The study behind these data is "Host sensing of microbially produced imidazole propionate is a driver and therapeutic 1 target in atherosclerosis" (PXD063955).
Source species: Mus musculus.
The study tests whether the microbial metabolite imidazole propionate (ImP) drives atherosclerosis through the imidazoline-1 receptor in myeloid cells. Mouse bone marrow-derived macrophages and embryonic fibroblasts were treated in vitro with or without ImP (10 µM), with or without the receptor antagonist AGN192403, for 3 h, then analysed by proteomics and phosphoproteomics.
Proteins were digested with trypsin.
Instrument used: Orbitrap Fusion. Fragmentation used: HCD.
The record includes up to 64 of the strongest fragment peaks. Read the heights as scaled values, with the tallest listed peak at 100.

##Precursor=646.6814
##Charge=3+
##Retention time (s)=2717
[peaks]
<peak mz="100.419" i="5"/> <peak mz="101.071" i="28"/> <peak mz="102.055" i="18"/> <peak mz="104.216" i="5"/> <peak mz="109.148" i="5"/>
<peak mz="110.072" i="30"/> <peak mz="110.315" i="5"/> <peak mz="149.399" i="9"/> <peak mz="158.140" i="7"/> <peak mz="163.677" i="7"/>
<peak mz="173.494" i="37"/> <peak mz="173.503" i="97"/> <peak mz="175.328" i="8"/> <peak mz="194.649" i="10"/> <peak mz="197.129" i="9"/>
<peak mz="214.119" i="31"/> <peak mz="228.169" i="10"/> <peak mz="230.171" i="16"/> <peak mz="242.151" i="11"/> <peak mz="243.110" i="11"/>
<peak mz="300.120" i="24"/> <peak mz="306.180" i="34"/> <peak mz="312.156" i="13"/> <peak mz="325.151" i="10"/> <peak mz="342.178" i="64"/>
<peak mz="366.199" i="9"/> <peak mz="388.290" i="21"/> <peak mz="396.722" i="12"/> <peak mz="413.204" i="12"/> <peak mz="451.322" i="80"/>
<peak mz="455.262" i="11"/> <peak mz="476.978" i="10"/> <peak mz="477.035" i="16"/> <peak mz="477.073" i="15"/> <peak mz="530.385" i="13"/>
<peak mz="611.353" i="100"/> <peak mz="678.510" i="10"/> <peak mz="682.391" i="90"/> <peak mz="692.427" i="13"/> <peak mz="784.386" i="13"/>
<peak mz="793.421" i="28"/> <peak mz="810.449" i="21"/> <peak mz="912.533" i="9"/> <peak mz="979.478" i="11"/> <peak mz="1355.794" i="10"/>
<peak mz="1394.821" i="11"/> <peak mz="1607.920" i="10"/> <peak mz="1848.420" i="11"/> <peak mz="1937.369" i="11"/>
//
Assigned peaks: 101.071 imm(Q); 102.055 imm(E); 214.119 b2; 242.151 internal QI; 243.110 internal NQ; 306.180 y2++; 325.151 b3-NH3; 342.178 b3; 451.322 y1; 455.262 b4; 611.353 y2; 682.391 y3; 793.421 y4-NH3; 810.449 y4
Peptide call: VNQIGSVTESLQAC(cam)K(tmtpro)
P(correct): 0.50
Next best: VNQIGSVTESIQAC(cam)K(tmtpro) (0.50)
The sequence fits with Ile and with Leu.
Precursor neutral mass: 1937.022 Da